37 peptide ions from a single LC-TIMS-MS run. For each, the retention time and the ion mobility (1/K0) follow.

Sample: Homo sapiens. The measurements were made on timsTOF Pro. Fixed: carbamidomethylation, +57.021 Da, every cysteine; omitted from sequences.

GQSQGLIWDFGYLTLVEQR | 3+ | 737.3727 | 103.2 min | 0.990
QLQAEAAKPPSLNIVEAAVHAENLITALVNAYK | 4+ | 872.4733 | 110.9 min | 0.937
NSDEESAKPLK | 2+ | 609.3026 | 9.7 min | 0.910
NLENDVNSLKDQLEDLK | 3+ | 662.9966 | 76.4 min | 0.862
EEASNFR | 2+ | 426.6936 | 13.3 min | 0.783
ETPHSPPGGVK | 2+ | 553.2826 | 15.6 min | 0.862
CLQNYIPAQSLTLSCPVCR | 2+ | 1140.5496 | 72.3 min | 1.239
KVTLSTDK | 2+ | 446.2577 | 4.3 min | 0.800
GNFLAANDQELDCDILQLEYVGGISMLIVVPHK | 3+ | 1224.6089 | 110.6 min | 1.298
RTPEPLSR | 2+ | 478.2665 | 15.5 min | 0.840
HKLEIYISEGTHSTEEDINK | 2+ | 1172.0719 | 40.2 min | 1.272
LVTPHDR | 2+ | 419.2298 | 7.7 min | 0.790
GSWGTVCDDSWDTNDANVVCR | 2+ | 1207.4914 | 62.3 min | 1.245
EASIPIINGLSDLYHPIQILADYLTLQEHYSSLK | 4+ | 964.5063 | 112.6 min | 1.104
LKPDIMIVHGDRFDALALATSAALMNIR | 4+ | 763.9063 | 95.8 min | 0.933
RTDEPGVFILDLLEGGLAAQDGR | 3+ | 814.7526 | 107.4 min | 0.946
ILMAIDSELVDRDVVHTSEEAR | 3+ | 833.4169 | 66.1 min | 1.021
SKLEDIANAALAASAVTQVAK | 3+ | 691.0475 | 78.5 min | 1.025
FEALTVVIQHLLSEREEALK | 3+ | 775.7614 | 95.8 min | 1.054
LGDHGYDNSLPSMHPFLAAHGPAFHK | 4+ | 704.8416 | 54.9 min | 0.982
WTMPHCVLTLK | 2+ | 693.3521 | 60.2 min | 1.011
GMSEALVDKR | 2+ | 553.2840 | 25.4 min | 0.900
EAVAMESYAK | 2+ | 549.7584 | 32.3 min | 0.889
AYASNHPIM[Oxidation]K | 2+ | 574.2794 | 11.3 min | 0.911
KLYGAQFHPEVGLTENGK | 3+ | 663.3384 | 43.8 min | 0.935
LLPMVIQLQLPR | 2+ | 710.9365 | 91.9 min | 1.079
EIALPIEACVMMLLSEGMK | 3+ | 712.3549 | 112.5 min | 0.992
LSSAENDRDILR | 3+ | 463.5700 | 30.0 min | 0.765
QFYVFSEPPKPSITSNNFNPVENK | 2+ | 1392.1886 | 70.9 min | 1.347
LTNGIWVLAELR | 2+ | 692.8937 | 88.5 min | 0.964
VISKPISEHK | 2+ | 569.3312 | 7.8 min | 0.927
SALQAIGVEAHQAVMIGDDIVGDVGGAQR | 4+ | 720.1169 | 97.1 min | 1.032
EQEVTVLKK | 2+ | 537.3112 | 21.3 min | 0.861
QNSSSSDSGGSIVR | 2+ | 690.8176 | 17.1 min | 0.950
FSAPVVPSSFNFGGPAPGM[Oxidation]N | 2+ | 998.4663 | 86.1 min | 1.174
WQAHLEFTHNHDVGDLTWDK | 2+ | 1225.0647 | 57.3 min | 1.299
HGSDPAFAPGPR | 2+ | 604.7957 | 24.1 min | 0.910